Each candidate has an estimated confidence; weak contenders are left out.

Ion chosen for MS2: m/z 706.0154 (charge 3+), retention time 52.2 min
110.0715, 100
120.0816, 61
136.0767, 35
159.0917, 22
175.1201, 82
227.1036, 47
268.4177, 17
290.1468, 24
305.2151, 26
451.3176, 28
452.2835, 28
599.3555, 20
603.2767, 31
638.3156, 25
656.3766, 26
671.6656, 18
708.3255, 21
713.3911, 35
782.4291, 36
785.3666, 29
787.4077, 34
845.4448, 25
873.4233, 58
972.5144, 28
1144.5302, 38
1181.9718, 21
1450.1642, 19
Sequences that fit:
1) (+304.21)-FFGGC(+57.02)VPEMALTPDDR - 99%
Molecular formula: C87[13C]7H143N21[15N]2O28S2; Share of listed intensity explained: 55%; Bond coverage: 10 of 15; From protein: Methionine--tRNA ligase, cytoplasmic (Mars1, Q68FL6); Protein's organism: Mus musculus; Neutral mass: 2115.024 Da; Residues whose order the peaks leave open: P7-M9, A10-L11, T12-D14
Annotated peaks:
110.0715, 100 <?>
120.0816, 61 <immonium F>
136.0767, 35 <?>
159.0917, 22 <?>
175.1201, 82 <y1>
227.1036, 47 <internal PE>
268.4177, 17 <?>
290.1468, 24 <y2>
305.2151, 26 <tag ion>
451.3176, 28 <?>
452.2835, 28 <b1>
599.3555, 20 <b2>
603.2767, 31 <y5>
638.3156, 25 <?>
656.3766, 26 <b3>
671.6656, 18 <?>
708.3255, 21 <?>
713.3911, 35 <b4>
782.4291, 36 <?>
785.3666, 29 <?>
787.4077, 34 <y7>
845.4448, 25 <?>
873.4233, 58 <b5>
972.5144, 28 <?>
1144.5302, 38 <y10>
1181.9718, 21 <?>
1450.1642, 19 <?>

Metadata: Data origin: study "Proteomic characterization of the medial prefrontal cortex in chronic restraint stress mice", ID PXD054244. The sample comes from Mus musculus. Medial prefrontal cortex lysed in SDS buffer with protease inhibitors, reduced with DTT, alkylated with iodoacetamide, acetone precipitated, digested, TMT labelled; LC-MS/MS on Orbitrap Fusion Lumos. Protein digestion was performed with trypsin. Instrument: Orbitrap Fusion Lumos.